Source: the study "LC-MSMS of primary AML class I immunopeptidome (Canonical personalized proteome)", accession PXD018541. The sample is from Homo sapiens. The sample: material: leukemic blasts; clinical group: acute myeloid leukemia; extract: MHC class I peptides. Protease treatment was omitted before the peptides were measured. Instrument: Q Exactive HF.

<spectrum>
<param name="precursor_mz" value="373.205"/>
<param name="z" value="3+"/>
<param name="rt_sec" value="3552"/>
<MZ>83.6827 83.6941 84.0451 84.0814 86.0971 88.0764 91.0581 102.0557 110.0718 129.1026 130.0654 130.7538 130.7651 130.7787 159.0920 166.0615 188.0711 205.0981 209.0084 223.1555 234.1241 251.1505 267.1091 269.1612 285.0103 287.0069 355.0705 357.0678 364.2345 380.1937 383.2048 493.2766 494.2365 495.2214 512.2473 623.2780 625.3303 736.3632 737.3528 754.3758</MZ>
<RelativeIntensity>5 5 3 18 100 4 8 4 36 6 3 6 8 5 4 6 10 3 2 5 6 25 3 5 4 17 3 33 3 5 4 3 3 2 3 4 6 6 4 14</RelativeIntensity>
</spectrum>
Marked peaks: 269.1612: y2 +HL, 383.2048: y3 +N, 512.2473: y4 +E, 625.3303: y5 +I, 754.3758: y6 +E, 364.2345: b3 +LLH, 493.2766: b4 +E, 251.1505: y2-H2O, 494.2365: y4-H2O, 495.2214: y4-NH3, 736.3632: y6-H2O, 737.3528: y6-NH3, 267.1091: HE internal, 380.1937: LHE internal, 84.0451: imm E-H2O, 86.0971: imm L/I, 102.0557: imm E, 110.0718: imm H
Ranking:
- LLHEIENHL (confidence 98%)
PTMs: none
Elemental formula: C50H80N14O15
Calculated mass: 1116.5928 Da
Bonds covered: 5 of 8
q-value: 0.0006
Organism: Homo sapiens
Order not fixed by the main ion series: L1-H3, H8-L9